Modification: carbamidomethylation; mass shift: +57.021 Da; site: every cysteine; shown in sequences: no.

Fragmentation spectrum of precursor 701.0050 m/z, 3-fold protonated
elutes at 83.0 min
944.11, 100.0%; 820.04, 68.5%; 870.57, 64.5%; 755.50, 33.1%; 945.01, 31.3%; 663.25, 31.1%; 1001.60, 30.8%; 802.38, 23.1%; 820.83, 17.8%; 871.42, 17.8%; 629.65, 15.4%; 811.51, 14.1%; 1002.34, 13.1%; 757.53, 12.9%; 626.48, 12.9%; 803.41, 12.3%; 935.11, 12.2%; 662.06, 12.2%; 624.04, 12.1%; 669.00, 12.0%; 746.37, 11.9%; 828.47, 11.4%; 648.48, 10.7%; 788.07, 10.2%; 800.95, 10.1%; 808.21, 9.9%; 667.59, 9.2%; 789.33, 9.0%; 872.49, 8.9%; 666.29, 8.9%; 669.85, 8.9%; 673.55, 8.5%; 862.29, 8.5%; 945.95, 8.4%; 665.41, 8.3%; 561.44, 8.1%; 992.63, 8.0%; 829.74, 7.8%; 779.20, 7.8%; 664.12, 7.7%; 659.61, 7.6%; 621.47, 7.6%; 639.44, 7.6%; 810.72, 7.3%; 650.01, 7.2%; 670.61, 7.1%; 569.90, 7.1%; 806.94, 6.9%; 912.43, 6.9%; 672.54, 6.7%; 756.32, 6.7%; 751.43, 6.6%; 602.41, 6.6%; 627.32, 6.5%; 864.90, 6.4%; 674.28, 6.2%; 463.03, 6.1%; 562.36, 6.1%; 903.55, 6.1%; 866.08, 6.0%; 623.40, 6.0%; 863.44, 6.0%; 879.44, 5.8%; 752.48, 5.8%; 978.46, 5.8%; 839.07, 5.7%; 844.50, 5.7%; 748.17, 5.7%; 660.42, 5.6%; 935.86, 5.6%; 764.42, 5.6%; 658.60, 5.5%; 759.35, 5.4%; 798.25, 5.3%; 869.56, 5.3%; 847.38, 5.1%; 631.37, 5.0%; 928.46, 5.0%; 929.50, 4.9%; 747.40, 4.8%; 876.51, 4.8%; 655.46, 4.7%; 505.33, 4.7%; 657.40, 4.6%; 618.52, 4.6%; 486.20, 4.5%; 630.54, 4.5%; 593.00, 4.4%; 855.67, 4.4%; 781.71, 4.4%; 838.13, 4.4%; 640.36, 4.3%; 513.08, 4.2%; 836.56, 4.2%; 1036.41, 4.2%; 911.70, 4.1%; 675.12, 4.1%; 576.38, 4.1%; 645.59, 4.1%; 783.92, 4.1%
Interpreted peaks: 626.48: y10++, 755.50: y12++ +EE, 820.04: y13++ +E, 870.57: y14++ +T, 944.11: y15++ +F, 1001.60: y16++ +D, 746.37: y6-NH3 or y12-H2O++
Peptide: VDFTEEEINNM(+15.99)K(+8.01)TELEK(+8.01)
Estimated confidence: 99%
Calculated monoisotopic mass: 2099.9904 Da | Precursor error: +1.3 ppm | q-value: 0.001 | From protein: Ras GTPase-activating-like protein IQGAP1 (IQGAP1, P46940) | Position in protein: 175-191 | Species: Homo sapiens | Measured neutral mass: 2099.993 Da

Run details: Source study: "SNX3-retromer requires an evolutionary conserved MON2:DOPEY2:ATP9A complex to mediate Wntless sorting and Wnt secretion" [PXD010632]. Sample origin: Homo sapiens. Sample details: strain: RPE-1; material: cell lysate; extract: GFP nanotrap immunoprecipitation; silac channels: GFP (light), GFP-SNX3 (medium), GFP-SNX12 (heavy). The digest was prepared with trypsin. Mass spectrometer: LTQ Orbitrap Velos. Fragmentation method: CID. Fragment m/z values are accurate only to about 0.5.